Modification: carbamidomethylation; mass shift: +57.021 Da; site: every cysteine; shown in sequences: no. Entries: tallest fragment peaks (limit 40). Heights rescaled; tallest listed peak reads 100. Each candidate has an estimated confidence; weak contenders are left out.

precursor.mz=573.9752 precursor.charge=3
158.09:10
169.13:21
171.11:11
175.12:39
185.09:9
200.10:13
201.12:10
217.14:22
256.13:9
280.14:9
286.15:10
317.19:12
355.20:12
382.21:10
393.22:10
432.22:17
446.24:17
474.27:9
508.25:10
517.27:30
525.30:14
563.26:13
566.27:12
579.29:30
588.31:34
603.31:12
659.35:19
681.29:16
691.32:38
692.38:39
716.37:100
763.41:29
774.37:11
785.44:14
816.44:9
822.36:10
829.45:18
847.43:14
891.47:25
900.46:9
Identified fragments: 158.09 = y1-NH3+; 171.11 = int IG; 175.12 = y1+; 200.10 = int AQ; 280.14 = b3+; 317.19 = y3+; 382.21 = b8++; 393.22 = b4+; 446.24 = y4+; 508.25 = b5+; 517.27 = y5+; 579.29 = b6+; 588.31 = y6+; 659.35 = y7+; 692.38 = b7+; 716.37 = y8+; 763.41 = b8+; 829.45 = y9+; 891.47 = b9+
Best match: AAHLDALAQIGAAAEAAR, 0.99
Chemical formula: C73H122N24O24; Theoretical neutral mass: 1718.9064 Da; Precursor mass error: -1.5 ppm; Explained intensity: 62%; Bond coverage: 14 of 17; Source protein: Methylcrotonyl-CoA carboxylase, beta subunit (mccB, Q5LPQ8); Residues: 19-36; Protein's organism: Ruegeria pomeroyi; Stretches of unproven order: A1-H3

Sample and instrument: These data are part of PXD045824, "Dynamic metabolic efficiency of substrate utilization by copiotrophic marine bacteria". The study's record names Alteromonas macleodii and Ruegeria pomeroyi DSS-3. Experimental condition: strain: DSS-3; material: cells; medium: acetate. Proteolytic enzyme: trypsin. Mass spectrometer: Orbitrap Fusion.